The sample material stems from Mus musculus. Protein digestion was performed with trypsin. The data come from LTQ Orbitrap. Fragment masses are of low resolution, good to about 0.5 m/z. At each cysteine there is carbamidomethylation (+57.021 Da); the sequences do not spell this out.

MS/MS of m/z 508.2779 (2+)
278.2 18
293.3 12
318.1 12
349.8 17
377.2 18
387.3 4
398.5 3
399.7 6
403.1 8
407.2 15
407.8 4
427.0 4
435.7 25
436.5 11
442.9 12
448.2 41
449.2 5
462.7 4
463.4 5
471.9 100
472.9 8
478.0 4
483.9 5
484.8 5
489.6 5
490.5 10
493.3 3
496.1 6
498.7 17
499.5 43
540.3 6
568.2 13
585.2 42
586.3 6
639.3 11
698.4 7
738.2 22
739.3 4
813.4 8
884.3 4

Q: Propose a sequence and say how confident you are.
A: MADLHAVPR(+6), 99%

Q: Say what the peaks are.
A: 278.2 -> y2, 377.2 -> y3, 448.2 -> y4, 585.2 -> y5, 293.3 -> y5(2+), 698.4 -> y6, 349.8 -> y6(2+), 813.4 -> y7, 407.2 -> y7(2+), 442.9 -> y8(2+), 318.1 -> b3, 568.2 -> b5, 639.3 -> b6, 738.2 -> b7, 540.3 -> a5, 499.5 -> p-H2O(2+), 449.2 -> y4 13C, 586.3 -> y5 13C, 739.3 -> b7 13C

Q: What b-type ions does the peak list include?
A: b3, b5, b6 and b7.

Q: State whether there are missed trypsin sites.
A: No, none.